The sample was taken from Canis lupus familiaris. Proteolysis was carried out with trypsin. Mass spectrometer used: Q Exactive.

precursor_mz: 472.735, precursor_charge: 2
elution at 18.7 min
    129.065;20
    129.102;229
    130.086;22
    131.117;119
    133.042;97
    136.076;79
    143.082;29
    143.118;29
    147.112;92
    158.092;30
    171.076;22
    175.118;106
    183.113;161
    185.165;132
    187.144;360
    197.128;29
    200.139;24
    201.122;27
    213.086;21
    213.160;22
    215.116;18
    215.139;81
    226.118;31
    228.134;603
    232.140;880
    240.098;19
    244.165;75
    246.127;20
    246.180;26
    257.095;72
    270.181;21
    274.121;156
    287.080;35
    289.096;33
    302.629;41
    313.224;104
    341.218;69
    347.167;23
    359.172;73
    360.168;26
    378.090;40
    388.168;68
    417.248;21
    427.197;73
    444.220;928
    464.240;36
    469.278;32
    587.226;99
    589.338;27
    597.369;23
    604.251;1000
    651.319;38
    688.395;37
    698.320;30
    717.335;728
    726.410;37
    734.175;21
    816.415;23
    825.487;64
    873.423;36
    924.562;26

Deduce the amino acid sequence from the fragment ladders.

The precursor ion at m/z 472.735 carries charge 2+, so its neutral mass is 943.455 Da.

Reading the y ions from the C-terminus, with water plus a proton (19.018) as the start:
y1 175.118: +156.100 = R
y2 232.140: +57.022 = G
y3 347.167: +115.027 = D
y4 444.220: +97.053 = P
y5 604.251: +160.031 = C(+57.02)
y6 717.335: +113.084 = L/I
y(n) 873.423: +156.088 = a gap that fits R, or G + V (order open)
End of the y ladder to MH+: 71.04 = A

The b ladder begins at 1.007 (a proton) and is read from the N-terminus:
b(n) 129.065: +128.058 = a gap that fits Q, or A + G (order open)
b(n) 228.134: +99.069 = V
b(n) 341.218: +113.084 = L/I

From b 129.065, y 873.423 and the neutral mass: 57.02 = G

AGVIC(+57.02)PDGR is the matched peptide, and its calculated mass is 943.455 Da. Caveat: nothing in these steps tells L from I.

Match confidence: 99%
Assignments:
604.251,y5
444.220,y4
232.140,y2
717.335,y6
228.134,b3
274.121,int. IC(+57.02)
185.165,int. VI-28
175.118,y1
313.224,a4
587.226,y5-17
133.042,C(cam) immonium
427.197,y4-17
359.172,y6^2
341.218,b4
302.629,y5^2
873.423,y8
158.092,y1-17
200.139,a3
347.167,y3
213.160,int. VI
270.181,int. GVI
213.086,int. PD
129.065,b2
246.127,int. IC(+57.02)-28
215.116,y2-17